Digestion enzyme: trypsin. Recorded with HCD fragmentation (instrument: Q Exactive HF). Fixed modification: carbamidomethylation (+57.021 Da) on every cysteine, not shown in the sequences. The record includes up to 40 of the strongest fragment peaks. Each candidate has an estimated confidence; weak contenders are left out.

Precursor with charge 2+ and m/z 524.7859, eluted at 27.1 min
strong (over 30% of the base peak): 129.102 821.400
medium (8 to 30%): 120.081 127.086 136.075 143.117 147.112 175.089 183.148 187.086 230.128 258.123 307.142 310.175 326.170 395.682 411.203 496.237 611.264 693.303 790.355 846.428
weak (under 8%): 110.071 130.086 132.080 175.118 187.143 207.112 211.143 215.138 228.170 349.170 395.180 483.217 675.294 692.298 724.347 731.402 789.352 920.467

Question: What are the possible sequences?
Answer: KVPLDFSDK (confident)

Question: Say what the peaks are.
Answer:
ion	m/z
Imm-F	120.08
y1-H2O	129.10
y1-NH3	130.09
y1	147.11
b2-NH3	211.14
b2	228.17
internal PLD	326.17
y3	349.17
y7(2+)	411.20
y4	496.24
y5	611.26
internal PLDFSD	675.29
y6	724.35
y7	821.40
y8	920.47